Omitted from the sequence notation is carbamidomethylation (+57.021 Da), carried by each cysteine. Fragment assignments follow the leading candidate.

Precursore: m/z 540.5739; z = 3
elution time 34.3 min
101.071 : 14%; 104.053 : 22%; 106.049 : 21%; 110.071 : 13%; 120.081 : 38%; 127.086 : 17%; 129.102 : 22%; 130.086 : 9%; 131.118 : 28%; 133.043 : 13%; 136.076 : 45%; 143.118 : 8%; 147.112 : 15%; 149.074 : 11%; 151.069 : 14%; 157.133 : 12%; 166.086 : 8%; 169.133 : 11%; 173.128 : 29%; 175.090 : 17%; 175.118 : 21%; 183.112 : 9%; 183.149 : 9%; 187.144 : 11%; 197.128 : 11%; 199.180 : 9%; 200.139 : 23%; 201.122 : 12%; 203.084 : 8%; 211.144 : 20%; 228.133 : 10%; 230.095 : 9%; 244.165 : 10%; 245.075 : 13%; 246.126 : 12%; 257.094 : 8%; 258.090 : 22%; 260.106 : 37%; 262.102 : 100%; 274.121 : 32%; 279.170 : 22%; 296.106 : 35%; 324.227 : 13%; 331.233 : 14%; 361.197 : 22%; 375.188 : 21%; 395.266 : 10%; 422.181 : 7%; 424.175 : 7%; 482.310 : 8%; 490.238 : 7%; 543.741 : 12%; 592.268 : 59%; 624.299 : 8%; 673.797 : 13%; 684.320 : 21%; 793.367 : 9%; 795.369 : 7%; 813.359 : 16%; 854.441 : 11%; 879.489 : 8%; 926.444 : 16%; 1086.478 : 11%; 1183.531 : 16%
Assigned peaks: y1 (175.12) | y2 (361.20) | y3 (490.24) | y5 (684.32) | y6 (813.36) | y7 (926.44) | y8 (1086.48) | y8^2+ (543.74) | y9 (1183.53) | y9^2+ (592.27) | y10^2+ (673.80) | b2 (274.12) | a2 (246.13) | Imm-H (110.07) | Imm-C(cam) (133.04) | Imm-Y (136.08)
Candidates:
  ICYPCLEGHEWR	near certain
Molecular formula: C71H102N20O20S2; Matched intensity: 29%; Bond coverage: 9 of 11; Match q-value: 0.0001; Source protein: Alkaline/neutral invertase CINV1 (CINV1, Q9LQF2); Location: 420-431; Organism: Arabidopsis thaliana; Precursor neutral mass: 1618.700 Da; Stretches of unproven order: I1-C2, G8-H9

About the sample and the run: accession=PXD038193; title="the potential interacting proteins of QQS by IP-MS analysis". The sample under study is from Arabidopsis thaliana. Sample conditions: material: anthers; time: flower stage 12-15; genotype: QQS overexpression (35S:QQS-Flag); extract: anti-FLAG immunoprecipitation. Cleavage enzyme: trypsin. Instrument and fragmentation method: LTQ, HCD.